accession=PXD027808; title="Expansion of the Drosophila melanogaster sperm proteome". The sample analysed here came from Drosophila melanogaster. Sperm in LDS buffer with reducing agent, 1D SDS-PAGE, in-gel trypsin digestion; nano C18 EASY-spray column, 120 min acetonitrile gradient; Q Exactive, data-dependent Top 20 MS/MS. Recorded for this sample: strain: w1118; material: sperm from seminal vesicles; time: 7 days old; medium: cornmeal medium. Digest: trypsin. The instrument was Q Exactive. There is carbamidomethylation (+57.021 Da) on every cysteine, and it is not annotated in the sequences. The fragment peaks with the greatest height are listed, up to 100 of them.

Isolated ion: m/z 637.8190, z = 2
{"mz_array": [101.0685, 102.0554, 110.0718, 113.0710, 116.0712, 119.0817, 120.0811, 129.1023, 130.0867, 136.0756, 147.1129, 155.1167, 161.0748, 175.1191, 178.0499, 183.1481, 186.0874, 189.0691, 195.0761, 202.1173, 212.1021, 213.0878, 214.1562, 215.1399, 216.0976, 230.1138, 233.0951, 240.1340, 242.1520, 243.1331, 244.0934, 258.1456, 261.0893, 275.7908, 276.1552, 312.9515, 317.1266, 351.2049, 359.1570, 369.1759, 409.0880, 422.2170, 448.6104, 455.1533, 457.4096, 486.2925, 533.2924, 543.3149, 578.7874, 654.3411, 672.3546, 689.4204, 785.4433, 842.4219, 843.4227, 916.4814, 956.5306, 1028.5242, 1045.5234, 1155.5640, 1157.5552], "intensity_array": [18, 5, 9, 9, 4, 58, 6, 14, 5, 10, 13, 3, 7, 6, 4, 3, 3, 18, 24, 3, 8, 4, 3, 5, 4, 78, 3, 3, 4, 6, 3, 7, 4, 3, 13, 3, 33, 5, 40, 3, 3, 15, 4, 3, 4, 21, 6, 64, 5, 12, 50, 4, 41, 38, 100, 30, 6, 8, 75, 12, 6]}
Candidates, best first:
- TQEMIEGPLEK	99%
PTMs: none | Formula: C54H91N13O20S | Theoretical neutral mass: 1273.6224 Da | Matched intensity: 54% | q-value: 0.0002 | From protein: Dynein heavy chain at 16F (Dhc16F, Q9VWZ3) | Residues: 2071-2081 | Species: Drosophila melanogaster | Measured neutral mass: 1273.623 Da | Order taken from the database: T1-Q2, P8-L9
Peaks accounted for: y1 at 147.1129 | y2 at 276.1552 | y4 at 486.2925 | y5 at 543.3149 | y6 at 672.3546 | y7 at 785.4433 | y8 at 916.4814 | y9 at 1045.5234 | b2 at 230.1138 | b3 at 359.1570 | y1-18 at 129.1023 | y1-17 at 130.0867 | y2-18 at 258.1456 | y6-18 at 654.3411 | y10-18 at 1155.5640 | y10-17(2+) at 578.7874 | b2-18 at 212.1021 | b2-17 at 213.0878 | a2 at 202.1173 | int(IE-28) at 215.1399 | int(EM-28) at 233.0951 | int(IE) at 243.1331 | int(EM) at 261.0893 | immonium E at 102.0554